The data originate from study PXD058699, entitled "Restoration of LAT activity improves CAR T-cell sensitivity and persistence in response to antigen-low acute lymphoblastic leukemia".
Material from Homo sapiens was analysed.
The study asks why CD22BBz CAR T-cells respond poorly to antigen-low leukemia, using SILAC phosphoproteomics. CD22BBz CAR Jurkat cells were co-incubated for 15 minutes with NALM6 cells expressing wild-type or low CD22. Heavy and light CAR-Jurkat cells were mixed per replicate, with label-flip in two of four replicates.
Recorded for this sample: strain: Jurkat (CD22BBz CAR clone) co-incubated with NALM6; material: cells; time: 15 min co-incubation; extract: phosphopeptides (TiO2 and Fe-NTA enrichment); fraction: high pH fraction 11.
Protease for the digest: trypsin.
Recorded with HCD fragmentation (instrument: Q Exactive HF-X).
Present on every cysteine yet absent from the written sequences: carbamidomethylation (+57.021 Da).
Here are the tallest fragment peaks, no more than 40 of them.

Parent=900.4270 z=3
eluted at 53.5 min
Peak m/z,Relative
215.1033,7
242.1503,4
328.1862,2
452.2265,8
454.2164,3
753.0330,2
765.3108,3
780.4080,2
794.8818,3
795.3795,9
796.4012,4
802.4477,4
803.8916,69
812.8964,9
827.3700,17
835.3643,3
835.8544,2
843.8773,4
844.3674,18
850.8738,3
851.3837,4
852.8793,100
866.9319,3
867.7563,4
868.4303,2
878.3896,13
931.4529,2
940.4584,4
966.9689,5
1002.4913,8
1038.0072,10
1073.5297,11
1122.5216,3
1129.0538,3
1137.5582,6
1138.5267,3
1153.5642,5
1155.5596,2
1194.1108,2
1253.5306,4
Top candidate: DVLQAAAAEHQDQGQEVNGEVR[Label:13C(6)]S[Phospho]R[Label:13C(6)]
Match confidence: probable
Lower-ranked matches: none found
PTMs: a heavy SILAC label on R22, phosphorylation on S23 and a heavy SILAC label on R24; Monoisotopic mass: 2698.2499 Da; Mass error: +3.4 ppm; Intensity explained: 20%; Backbone bonds with an ion: 5 of 23; Protein: Golgin subfamily A member 3 (GOLGA3, Q08378); Organism: Homo sapiens; Precursor neutral mass: 2698.259 Da
Assignments: y20-H3PO4++ at 1073.5297 | y19-H3PO4++ at 1038.0072 | y6 at 795.3795 | y18-H3PO4++ at 1002.4913 | b2 at 215.1033 | y9 at 1137.5582 | y17-H3PO4++ at 966.9689 | prec-H3PO4+++ at 867.7563 | y15-H3PO4++ at 866.9319 | y20++ at 1122.5216 | y16-H3PO4++ at 931.4529 | b3 at 328.1862 | y22-H3PO4++ at 1194.1108